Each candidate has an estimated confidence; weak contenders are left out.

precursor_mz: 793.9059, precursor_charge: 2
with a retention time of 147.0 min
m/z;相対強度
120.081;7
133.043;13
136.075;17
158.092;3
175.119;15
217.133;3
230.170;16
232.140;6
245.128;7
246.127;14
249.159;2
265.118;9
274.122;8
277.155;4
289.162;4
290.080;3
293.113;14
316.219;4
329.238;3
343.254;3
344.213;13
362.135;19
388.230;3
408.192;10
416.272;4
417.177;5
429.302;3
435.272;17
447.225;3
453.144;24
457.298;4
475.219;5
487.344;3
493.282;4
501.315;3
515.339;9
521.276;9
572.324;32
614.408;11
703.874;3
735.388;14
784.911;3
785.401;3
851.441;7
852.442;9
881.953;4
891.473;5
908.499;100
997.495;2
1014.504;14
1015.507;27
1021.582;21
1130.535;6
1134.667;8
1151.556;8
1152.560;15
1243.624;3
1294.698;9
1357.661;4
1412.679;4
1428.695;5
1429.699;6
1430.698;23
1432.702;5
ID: [+229.1629]-NLDYPFGDFLR picked at isotope +1
How sure: 65%
Other candidates: something else - 35%
Neutral mass: 1585.797 Da (M+1 peak)
Peak identities: Imm-F = 120.081 | Imm-Y = 136.075 | y(1)-17 = 158.092 | y(1) = 175.119 | whole tag = 230.170 | a(1) = 316.219 | b(1) = 344.213 | int. YPF = 408.192 | int. PFGD = 417.177 | a(2) = 429.302 | y(3) = 435.272 | b(2) = 457.298 | b(3) = 572.324 | b(4) = 735.388 | y(7) = 851.441 | y(7) isotope = 852.442 | y(8) = 1014.504 | y(8) isotope = 1015.507 | b(8) = 1151.556 | b(8) isotope = 1152.560

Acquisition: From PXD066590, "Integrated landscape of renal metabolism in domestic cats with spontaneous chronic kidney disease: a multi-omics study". Species of origin: Felis catus. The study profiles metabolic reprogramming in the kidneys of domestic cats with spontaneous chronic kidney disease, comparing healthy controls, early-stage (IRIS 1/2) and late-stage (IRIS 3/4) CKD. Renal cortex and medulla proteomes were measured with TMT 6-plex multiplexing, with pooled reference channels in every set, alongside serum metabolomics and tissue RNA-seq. The digesting enzyme was trypsin. Analysis was carried out on Orbitrap Fusion Lumos.